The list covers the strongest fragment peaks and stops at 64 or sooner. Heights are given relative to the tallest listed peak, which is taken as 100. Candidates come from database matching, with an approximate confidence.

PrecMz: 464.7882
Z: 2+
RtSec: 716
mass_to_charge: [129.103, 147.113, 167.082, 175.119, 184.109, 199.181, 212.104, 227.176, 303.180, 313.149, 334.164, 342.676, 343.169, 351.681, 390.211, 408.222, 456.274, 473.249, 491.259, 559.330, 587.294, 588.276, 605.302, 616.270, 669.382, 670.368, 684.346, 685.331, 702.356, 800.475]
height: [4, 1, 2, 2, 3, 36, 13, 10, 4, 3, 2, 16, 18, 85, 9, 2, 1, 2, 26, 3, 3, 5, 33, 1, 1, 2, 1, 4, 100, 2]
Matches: {"KLQPMLAK": "fairly confident"}
Modifications: none; Precursor error: +4.6 ppm; Protein match: Membrane protein insertase YidC (yidC, Q72D53); Location: 377-384; Species: Nitratidesulfovibrio vulgaris; Neutral mass: 927.562 Da
Identified fragments:
129.103,y1-18
147.113,y1
456.274,precursor-17(2+)
559.330,y5
670.368,y6-17
800.475,y7

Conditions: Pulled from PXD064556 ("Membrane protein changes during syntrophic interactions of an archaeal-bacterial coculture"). The study covers Nitratidesulfovibrio vulgaris str. Hildenborough and Methanococcus maripaludis S2. Sample details: material: whole cells; medium: CCMA medium, anaerobic, 37 °C; time: stationary phase. Proteolytic enzyme: trypsin. Fragmentation: HCD; instrument: Orbitrap Exploris 480.